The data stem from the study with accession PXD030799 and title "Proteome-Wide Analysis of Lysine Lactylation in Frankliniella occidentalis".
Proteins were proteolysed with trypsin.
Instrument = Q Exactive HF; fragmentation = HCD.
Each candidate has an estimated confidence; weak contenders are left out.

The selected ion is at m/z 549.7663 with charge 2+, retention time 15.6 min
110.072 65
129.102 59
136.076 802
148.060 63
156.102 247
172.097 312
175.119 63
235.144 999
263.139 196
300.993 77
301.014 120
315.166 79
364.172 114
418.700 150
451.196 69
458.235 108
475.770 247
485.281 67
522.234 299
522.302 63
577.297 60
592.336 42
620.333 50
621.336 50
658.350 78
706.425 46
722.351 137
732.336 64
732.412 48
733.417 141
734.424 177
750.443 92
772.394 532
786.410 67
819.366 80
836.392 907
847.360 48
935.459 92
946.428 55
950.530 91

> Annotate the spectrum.
mz,ion
175.119,y1 +R
451.196,y3 +M[Oxidation]E
522.234,y4 +A
722.351,y5 +K[Lactyl]
836.392,y6 +N
418.700,y6^2
935.459,y7 +V
263.139,b2 +YV
577.297,b4 +NK[Lactyl]
458.235,y4-CH4SO
658.350,y5-CH4SO
772.394,y6-CH4SO
819.366,y6-NH3
235.144,a2
315.166,int NK[Lactyl]
136.076,immonium Y

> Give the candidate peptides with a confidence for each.
YVNK[Lactyl]AM[Oxidation]ER (0.90)

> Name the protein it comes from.
Probable cytochrome P450 49a1 (LOC113207095, A0A9C6XTY3, Frankliniella occidentalis), residues 284 to 291 (not unique: other genes encoding it, 1).